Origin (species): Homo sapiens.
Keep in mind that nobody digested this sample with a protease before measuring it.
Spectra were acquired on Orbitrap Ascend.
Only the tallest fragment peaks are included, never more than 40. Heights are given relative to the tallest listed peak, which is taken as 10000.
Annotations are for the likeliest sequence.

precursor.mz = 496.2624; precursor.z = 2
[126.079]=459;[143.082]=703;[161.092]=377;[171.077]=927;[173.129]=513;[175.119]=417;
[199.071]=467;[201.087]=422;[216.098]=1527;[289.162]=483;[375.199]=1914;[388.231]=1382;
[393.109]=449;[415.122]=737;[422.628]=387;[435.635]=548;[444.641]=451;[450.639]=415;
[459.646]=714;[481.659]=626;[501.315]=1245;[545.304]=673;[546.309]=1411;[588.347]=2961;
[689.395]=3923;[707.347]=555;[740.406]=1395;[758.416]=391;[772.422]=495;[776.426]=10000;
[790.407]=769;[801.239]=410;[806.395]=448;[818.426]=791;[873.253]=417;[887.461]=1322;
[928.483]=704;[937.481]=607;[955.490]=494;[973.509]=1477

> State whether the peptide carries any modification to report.
No, none to report.

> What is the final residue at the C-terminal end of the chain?
Arginine, written R.

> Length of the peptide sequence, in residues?
The peptide has 9 residues.

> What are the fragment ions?
y1+ 175.119
y2+ 289.162
y3+ 388.231
y4+ 501.315
y5+ 588.347
y6+ 689.395
y7+ 776.426
b2+ 216.098
y7-H2O+ 758.416
b2-NH3+ 199.071

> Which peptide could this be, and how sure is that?
NTSTSIVNR
How sure: 0.99

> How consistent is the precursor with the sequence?
+0.8 ppm, based on a calculated m/z of 496.2620.

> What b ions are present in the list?
b2.

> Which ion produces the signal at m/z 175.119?
The ion observed at m/z 175.119 is y1+. It represents the last residue (R), charge 1+.